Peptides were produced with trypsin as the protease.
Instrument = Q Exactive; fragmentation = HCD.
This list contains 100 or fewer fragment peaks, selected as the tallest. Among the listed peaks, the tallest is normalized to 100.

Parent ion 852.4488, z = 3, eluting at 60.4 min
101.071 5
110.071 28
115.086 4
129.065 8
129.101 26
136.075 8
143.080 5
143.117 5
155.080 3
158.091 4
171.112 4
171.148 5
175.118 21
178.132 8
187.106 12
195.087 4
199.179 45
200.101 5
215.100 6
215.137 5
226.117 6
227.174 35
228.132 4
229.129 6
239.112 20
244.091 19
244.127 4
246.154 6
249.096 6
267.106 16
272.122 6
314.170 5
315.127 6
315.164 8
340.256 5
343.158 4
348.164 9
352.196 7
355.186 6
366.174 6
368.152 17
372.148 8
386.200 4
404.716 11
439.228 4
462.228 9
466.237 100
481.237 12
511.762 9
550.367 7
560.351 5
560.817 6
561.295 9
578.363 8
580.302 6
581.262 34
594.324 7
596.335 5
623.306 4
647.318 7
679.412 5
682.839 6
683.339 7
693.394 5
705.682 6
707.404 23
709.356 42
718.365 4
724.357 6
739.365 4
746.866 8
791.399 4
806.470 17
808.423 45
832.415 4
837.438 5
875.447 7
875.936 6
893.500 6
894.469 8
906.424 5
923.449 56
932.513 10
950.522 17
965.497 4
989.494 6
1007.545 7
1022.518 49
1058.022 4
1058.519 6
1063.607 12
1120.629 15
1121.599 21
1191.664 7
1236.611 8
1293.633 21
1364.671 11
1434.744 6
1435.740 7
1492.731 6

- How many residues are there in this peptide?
  Residue count: 25.

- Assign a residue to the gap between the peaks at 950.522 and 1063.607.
  The spacing of 113.085 matches leucine or isoleucine (L/I), whose residue mass is 113.084.

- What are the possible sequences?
  IILTHEVSGLGAAGDVVDVKDGYAR (99%)

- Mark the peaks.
  y4 at 466.24 | y8 at 923.45 | y9 at 1022.52 | a2 at 199.18 | y7 at 808.42 | y6 at 709.36 | b2 at 227.17 | y5 at 581.26 | H immonium at 110.07 | b6 at 707.40 | y1 at 175.12 | y12 at 1293.63 | internal-TH at 239.11 | internal-AGD at 244.09 | b7 at 806.47 | b9 at 950.52 | internal-THE at 368.15 | internal-HE at 267.11 | b11 at 1120.63 | internal-VS at 187.11 | b10 at 1063.61 | internal-LTHE at 481.24 | y7 2+ at 404.72 | y13 at 1364.67 | b9-H2O at 932.51 | y10 2+ at 561.30 | y8 2+ at 462.23 | internal-HEV-H2O at 348.16 | y9 2+ at 511.76 | Y immonium at 136.08 | internal-SGLG at 315.16 | y11 at 1236.61 | internal-GA at 129.07 | b5 at 578.36 | y15 2+ at 746.87 | b12 at 1191.66 | internal-LTH at 352.20 | a5 at 550.37 | y13 2+ iso1 at 683.34 | y12 2+ at 647.32 | b15 iso1 at 1435.74 | y21 2+ iso1 at 1058.52 | b15 at 1434.74 | internal-HEV at 366.17 | b11 2+ at 560.82 | y13 2+ at 682.84 | internal-DV at 215.10 | y6 2+ at 355.19 | b8 at 893.50 | y2-NH3 at 229.13 | y2 at 246.15 | y15 at 1492.73 | internal-HE-H2O at 249.10 | internal-AAGD at 315.13 | internal-GDV at 272.12 | y20 2+ at 989.49 | internal-GAA at 200.10 | a6 at 679.41 | internal-DVV at 314.17 | b5-H2O at 560.35 | b3 at 340.26 | internal-GL-CO at 143.12 | internal-LT at 215.14 | internal-AA at 143.08 | internal-GA-CO at 101.07 | b12 2+ at 596.34 | y8-NH3 at 906.42 | y1-NH3 at 158.09 | internal-KD at 244.13 | internal-AA-CO at 115.09 | internal-GL at 171.11 | y21 2+ at 1058.02 | y22 3+ at 739.37 | y7-NH3 at 791.40 | internal-GLG at 228.13 | internal-AGDV at 343.16